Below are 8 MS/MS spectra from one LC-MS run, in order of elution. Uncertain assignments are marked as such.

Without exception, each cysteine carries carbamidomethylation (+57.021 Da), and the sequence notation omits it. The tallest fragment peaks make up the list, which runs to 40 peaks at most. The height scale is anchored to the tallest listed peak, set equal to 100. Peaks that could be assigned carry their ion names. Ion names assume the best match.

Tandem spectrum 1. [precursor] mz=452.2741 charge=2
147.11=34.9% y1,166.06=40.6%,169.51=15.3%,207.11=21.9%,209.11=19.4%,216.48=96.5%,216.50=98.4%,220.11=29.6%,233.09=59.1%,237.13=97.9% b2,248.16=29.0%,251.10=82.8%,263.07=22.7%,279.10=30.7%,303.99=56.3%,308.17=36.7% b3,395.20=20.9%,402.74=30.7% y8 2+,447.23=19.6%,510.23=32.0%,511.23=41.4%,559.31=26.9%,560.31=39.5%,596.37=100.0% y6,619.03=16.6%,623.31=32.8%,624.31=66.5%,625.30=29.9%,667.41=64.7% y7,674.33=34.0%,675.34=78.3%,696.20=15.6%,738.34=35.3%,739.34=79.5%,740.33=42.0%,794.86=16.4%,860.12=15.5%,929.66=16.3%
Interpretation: VHAPPAALK
Reliability: 75%

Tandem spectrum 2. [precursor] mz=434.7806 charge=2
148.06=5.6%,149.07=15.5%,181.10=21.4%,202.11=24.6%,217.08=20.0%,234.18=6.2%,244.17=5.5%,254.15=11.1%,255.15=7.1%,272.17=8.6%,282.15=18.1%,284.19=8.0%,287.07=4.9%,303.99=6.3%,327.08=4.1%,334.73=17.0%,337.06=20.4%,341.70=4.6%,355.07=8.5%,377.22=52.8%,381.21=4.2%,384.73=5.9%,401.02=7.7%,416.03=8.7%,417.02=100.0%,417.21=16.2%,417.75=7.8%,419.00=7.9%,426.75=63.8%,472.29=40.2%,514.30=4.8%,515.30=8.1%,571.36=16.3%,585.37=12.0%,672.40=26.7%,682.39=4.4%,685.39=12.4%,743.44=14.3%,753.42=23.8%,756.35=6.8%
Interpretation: unassigned

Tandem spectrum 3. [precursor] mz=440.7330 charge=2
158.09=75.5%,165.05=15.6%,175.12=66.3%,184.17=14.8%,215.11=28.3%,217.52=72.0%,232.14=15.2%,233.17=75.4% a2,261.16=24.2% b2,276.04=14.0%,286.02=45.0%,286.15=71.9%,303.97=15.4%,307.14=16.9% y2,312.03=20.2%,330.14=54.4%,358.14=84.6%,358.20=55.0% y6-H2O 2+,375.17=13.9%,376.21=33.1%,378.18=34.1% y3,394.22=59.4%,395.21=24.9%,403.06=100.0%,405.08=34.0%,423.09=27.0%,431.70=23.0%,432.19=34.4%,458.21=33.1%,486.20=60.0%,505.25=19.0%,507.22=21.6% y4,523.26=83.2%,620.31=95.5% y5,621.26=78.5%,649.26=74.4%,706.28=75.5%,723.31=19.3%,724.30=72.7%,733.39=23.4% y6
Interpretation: FLLEACK
Reliability: 90%
Modifications: only the fixed ones | Bond coverage: 5 of 6

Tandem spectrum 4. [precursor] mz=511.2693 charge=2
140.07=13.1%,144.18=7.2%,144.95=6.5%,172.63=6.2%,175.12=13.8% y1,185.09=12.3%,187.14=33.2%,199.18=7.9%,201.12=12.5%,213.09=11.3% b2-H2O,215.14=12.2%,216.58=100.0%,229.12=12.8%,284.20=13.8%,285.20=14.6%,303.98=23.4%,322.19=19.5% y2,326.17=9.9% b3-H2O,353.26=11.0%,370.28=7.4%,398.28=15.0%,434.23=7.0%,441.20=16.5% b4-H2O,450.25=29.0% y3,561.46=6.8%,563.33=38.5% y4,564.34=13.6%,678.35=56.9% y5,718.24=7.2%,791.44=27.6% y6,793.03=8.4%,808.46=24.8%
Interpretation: ETLDLQFR
Reliability: 99%
Modifications: none | Bond coverage: 6 of 7

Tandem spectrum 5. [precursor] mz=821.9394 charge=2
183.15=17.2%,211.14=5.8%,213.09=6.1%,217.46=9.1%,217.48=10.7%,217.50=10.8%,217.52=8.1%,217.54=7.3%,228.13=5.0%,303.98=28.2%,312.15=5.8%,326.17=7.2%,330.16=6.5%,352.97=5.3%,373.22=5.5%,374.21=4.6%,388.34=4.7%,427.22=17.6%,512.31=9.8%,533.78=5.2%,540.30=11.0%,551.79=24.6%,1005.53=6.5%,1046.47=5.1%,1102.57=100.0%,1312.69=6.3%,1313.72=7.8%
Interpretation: none found

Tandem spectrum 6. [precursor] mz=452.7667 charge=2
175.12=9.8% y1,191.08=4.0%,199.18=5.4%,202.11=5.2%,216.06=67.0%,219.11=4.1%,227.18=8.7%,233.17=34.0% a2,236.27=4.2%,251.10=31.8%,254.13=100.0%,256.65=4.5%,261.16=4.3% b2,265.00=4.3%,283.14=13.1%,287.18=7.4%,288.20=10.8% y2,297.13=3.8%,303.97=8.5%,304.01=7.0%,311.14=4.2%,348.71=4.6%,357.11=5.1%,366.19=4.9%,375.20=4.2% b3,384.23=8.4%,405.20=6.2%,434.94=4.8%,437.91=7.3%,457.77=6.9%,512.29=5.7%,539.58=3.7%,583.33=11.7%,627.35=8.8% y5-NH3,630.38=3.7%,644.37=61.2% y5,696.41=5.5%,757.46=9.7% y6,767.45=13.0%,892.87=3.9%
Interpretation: FINIEIR
Reliability: 75%

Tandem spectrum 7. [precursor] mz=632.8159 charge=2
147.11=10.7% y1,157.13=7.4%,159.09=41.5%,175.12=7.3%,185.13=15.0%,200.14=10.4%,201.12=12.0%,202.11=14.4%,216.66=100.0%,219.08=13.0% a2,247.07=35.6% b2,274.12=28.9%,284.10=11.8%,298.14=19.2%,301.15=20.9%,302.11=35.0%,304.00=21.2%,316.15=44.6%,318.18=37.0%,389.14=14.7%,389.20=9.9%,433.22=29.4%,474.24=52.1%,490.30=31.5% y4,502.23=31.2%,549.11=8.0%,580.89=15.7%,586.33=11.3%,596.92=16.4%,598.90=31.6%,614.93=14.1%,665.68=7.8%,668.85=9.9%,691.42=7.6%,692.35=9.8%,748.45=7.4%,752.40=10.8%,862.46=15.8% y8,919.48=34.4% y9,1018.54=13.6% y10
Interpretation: MDVGGLSDPFVK
Reliability: 90%
Modifications: none | Bond coverage: 5 of 11

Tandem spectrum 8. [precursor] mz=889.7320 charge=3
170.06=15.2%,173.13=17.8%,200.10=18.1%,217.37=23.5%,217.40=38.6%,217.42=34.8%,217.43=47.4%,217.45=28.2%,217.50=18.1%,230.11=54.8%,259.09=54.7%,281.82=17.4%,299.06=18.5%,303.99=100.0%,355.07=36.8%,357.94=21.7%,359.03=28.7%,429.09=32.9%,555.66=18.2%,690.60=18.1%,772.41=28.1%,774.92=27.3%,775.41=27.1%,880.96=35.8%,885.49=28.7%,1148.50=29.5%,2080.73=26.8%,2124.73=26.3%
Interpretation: unknown

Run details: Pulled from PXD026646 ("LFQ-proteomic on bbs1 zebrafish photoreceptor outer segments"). The material is from Danio rerio. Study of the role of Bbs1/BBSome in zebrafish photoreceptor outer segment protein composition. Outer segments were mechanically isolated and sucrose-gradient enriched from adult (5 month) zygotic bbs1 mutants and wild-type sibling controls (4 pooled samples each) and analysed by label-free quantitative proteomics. Experimental condition: material: photoreceptor outer segments (retina); genotype: wild type sibling; time: adult, 5 months; extract: sucrose gradient enriched outer segments. The proteins underwent trypsin digestion. Acquisition details: instrument Q Exactive HF, fragmentation HCD.